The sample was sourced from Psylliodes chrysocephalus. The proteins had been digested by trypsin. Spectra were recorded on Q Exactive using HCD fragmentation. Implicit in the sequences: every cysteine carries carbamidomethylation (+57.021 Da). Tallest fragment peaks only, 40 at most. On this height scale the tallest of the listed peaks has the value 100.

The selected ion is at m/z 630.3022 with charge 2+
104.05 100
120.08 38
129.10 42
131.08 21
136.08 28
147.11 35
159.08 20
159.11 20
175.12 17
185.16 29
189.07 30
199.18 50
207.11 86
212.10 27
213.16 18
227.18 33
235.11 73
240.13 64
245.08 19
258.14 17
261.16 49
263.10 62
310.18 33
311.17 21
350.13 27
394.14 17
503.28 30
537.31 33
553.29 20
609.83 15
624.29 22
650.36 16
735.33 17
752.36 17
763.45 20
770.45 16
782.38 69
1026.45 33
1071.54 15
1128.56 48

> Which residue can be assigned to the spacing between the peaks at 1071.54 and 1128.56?
They sit 57.02 apart, and that matches glycine (G) (residue mass 57.02).

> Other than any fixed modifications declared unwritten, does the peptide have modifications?
Modifications to report: none.

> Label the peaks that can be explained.
- y1+ +K, 147.11
- y2+ +Y, 310.18
- y6+, 770.45
- y9+ +GDE, 1071.54
- y10+ +G, 1128.56
- b2+ +MG, 189.07
- y1-H2O+, 129.10
- imm(M), 104.05
- imm(F), 120.08
- imm(Y), 136.08

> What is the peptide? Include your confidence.
MGGDEFSLIYK
Estimated confidence: 99%

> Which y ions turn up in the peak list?
y1, y2, y6, y9 and y10.

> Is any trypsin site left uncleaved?
No.

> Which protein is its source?
GB1/RHD3-type G domain-containing protein (PSYICH_LOCUS4033, A0A9P0CLQ6), residues 409 to 419.

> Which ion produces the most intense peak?
The peak at m/z 104.05 is the ion imm(M), which here means the immonium ion of methionine.